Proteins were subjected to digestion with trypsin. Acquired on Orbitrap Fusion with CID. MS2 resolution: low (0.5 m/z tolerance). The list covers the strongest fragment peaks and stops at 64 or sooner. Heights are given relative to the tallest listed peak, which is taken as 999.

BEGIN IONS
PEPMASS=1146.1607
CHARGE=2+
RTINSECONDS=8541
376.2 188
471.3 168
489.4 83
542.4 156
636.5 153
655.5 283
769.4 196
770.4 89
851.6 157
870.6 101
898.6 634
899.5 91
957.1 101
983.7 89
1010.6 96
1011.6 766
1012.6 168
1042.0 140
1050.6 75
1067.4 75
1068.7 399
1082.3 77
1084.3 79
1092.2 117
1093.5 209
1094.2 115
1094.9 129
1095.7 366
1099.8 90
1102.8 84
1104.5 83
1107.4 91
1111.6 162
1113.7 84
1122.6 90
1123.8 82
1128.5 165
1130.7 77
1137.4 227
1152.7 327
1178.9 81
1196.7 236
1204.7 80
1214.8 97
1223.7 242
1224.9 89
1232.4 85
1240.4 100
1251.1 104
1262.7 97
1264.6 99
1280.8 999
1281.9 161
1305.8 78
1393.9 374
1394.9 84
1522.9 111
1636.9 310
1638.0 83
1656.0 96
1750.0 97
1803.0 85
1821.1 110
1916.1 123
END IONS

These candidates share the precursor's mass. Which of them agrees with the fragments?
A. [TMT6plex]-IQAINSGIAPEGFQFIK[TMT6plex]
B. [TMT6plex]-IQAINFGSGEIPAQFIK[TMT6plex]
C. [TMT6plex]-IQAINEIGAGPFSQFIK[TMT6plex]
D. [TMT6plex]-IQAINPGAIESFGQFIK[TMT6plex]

Option C. b and y ions matched: 14 for A, 14 for B, 24 for C and 15 for D.

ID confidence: confident, 99%
Marked peaks:
376.2: y1
471.3: b2
489.4: y2
542.4: b3
636.5: y3
655.5: b4
769.4: b5
770.4: b5 isotope
851.6: y5
870.6: a6
898.6: b6
899.5: b6 isotope
983.7: a7
1011.6: b7
1012.6: b7 isotope
1050.6: b8-H2O
1068.7: b8
1095.7: y7
1122.6: b9-NH3
1137.4: prec-H2O++
1152.7: y8
1196.7: b10
1223.7: y9
1224.9: y9 isotope
1262.7: y10-H2O
1280.8: y10
1281.9: y10 isotope
1393.9: y11
1394.9: y11 isotope
1522.9: y12
1636.9: y13
1638.0: y13 isotope
1656.0: b14
1750.0: y14
1803.0: b15
1821.1: y15
1916.1: b16